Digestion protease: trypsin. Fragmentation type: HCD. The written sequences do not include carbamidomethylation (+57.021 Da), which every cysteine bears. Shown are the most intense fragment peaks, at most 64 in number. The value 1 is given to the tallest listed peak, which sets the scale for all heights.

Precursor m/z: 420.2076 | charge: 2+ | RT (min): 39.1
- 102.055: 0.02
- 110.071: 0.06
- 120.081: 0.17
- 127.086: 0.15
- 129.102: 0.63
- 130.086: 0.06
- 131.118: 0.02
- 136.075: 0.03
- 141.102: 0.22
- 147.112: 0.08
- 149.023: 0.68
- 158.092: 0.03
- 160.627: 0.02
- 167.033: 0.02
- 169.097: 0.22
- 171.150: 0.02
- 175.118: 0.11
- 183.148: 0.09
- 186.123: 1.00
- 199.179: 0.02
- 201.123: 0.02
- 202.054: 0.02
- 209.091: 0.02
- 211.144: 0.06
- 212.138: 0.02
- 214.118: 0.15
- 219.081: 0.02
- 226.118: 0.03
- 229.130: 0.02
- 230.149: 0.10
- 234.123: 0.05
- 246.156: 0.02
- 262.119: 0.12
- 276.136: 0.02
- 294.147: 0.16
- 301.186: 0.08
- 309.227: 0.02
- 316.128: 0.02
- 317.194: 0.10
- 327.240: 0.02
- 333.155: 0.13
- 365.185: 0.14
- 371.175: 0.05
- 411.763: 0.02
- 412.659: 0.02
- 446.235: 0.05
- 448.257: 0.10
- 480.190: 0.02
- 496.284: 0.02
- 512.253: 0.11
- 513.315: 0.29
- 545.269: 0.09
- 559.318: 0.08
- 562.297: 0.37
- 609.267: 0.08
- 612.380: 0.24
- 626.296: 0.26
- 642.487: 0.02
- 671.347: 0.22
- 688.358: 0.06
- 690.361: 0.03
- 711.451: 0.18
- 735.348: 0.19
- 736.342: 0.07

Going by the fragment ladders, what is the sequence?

The precursor at m/z 420.2076 with charge 2+ has a neutral mass of 838.401 Da.

Beginning at water plus a proton (19.018), read the y ions from the C-terminus:
y1 147.112: +128.094 = K
y2 294.147: +147.035 = M(+15.99)
y3 365.185: +71.038 = A
y4 512.253: +147.068 = F
y5 626.296: +114.043 = N
What is left from the last y ion to MH+: 213.11 = possibly G + R, or N + V

Partial sequence: [gap 213.11]NFAM(+15.99)K.

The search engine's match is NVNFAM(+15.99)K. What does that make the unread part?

213.11 Da is NV, whose residues add up to 213.111.
The peptide's calculated mass is 838.401 Da.

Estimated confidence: very high
Explained peaks: y(1) (147.112), y(2) (294.147), y(3) (365.185), y(4) (512.253), y(5) (626.296), b(2) (214.118), y(1)-H2O (129.102), y(1)-NH3 (130.086), y(2)-CH4SO (230.149), y(2)-H2O (276.136), y(3)-CH4SO (301.186), y(4)-CH4SO (448.257), y(5)-CH4SO (562.297), y(5)-NH3 (609.267), a(2) (186.123), internal NFA (333.155), internal NFAM(+15.99) (480.190), immonium F (120.081)